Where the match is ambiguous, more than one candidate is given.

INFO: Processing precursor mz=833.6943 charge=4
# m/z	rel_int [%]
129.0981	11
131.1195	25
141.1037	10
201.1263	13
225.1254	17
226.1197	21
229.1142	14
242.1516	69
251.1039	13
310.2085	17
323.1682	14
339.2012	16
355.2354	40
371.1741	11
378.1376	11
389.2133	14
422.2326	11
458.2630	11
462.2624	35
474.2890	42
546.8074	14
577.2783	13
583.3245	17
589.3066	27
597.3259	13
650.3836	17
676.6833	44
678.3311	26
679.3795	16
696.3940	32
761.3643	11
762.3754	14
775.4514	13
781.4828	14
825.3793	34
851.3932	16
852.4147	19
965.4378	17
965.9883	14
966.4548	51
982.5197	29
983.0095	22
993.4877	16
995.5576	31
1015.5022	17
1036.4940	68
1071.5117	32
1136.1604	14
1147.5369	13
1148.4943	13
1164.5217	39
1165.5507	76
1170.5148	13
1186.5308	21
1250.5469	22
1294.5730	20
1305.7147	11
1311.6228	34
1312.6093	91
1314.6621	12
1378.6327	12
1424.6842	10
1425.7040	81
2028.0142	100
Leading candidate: LVNQQLLADPLVPPQLTIKDFYM[Oxidation]TDSISR [good, 90%]
Modified residues: oxidation on M23
Chemical formula: C150H243N37O46S
Theoretical neutral mass: 3330.7534 Da
Mass error: -1.6 ppm
Share of listed intensity explained: 29%
Bond coverage: 10 of 28
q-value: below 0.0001
Precursor neutral mass: 3330.748 Da
Residues whose order the peaks leave open: L1-Q5, L7-D9, P10-V12, P14-I18, D20-Y22, T24-D25, S26-R29
Interpreted peaks: y(17) = 2028.0142, y(17)+++ = 676.6833, QLL internal = 355.2354, y(4) = 462.2624, y(7) = 825.3793, b(6) = 696.3940, y(9)-CH4SO = 1071.5117, b(9) = 995.5576, y(6) = 678.3311, y(10) = 1250.5469, b(5) = 583.3245, b(6)-NH3 = 679.3795, PQL internal = 339.2012, y(16)++ = 965.9883, y(11) = 1378.6327, TIKD internal = 458.2630

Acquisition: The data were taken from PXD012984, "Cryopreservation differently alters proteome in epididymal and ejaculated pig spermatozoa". Organism(s): Sus scrofa domesticus. Recorded for this sample: material: spermatozoa. Cleavage enzyme: trypsin. Analysis was carried out on TripleTOF 5600.